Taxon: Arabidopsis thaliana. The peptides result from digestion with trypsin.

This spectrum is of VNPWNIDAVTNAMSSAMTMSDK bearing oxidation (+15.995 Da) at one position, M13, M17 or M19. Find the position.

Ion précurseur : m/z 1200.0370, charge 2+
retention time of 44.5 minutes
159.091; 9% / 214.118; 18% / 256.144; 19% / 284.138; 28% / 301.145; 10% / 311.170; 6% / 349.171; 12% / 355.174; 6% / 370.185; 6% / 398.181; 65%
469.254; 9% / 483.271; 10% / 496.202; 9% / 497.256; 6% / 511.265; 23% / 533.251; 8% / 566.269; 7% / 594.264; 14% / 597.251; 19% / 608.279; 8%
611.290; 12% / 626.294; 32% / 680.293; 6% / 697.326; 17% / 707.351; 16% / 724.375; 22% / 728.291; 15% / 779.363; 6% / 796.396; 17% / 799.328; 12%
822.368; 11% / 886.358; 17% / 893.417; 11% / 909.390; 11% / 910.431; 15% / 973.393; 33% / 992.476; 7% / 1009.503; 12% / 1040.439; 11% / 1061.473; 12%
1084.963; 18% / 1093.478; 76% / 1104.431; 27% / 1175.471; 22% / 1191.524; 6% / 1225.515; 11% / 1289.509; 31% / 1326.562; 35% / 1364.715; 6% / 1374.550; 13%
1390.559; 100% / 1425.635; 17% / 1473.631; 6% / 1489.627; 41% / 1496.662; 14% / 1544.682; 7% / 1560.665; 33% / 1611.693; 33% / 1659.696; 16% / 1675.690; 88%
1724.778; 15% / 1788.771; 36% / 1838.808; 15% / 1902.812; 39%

The modification lies on M19, hence VNPWNIDAVTNAMSSAMTM[Oxidation]SDK. The evidence from y_4 at 496.202 and y_5 at 597.251 fits M19 and not M17. Supporting ion data: y_5 at 597.251, y_8 at 886.358 and y_9 at 973.393. Fit: M19, not M13.

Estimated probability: 99%
Ions assigned: 159.091 (Imm-W); 214.118 (b_2); 256.144 (int PW-CO); 284.138 (int PW); 311.170 (b_3); 349.171 (y_3); 398.181 (int NPW); 496.202 (y_4); 511.265 (int PWNI); 533.251 (y_5-CH4SO); 594.264 (b_5-NH3); 597.251 (y_5); 611.290 (b_5); 626.294 (int PWNID); 697.326 (int PWNIDA); 707.351 (b_6-NH3); 724.375 (b_6); 728.291 (y_6); 799.328 (y_7); 822.368 (b_7-NH3); 886.358 (y_8); 893.417 (b_8-NH3); 909.390 (y_9-CH4SO); 910.431 (b_8); 973.393 (y_9); 992.476 (b_9-NH3); 1009.503 (b_9); 1040.439 (y_10-CH4SO); 1061.473 (y_20-CH4SO^2); 1084.963 (y_20-NH3^2); 1093.478 (y_20^2); 1104.431 (y_10); 1175.471 (y_11); 1191.524 (p-NH3^2); 1225.515 (y_12-CH4SO); 1289.509 (y_12); 1326.562 (y_13-CH4SO); 1390.559 (y_13); 1425.635 (y_14-CH4SO); 1489.627 (y_14); 1496.662 (y_15-CH4SO); 1560.665 (y_15); 1611.693 (y_16-CH4SO); 1675.690 (y_16); 1724.778 (y_17-CH4SO); 1788.771 (y_17); 1838.808 (y_18-CH4SO); 1902.812 (y_18)